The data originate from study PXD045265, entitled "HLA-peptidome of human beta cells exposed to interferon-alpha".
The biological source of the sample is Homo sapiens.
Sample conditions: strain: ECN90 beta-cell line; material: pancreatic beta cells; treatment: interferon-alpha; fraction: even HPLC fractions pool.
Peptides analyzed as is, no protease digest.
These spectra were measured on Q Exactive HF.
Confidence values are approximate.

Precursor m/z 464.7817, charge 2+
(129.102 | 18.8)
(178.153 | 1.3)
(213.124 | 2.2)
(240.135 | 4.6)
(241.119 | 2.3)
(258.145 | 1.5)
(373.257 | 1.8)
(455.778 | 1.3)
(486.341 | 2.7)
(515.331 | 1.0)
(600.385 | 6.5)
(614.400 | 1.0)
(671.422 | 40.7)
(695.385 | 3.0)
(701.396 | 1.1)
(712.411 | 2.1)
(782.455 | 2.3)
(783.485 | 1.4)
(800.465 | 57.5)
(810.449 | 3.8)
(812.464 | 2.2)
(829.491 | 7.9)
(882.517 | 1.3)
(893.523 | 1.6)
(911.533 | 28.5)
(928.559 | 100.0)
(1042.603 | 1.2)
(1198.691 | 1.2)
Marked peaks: 373.257 is y3 +RVV, 486.341 is y4 +I, 600.385 is y5 +N, 671.422 is y6 +A, 800.465 is y7 +E, 258.145 is b2 +KE, 712.411 is b6, 782.455 is y7-H2O, 240.135 is b2-H2O, 241.119 is b2-NH3, 695.385 is b6-NH3, 455.778 is precursor-H2O^2, 928.559 is precursor
Ranked matches:
  KEANIRVV (99%)
PTMs: none; Chemical formula: C40H73N13O12; Share of listed intensity explained: 75%; Backbone bonds with an ion: 6 of 7; Protein match: Poly [ADP-ribose] polymerase 1 (PARP1, P09874); Protein positions: 447-454; Order not fixed by the main ion series: none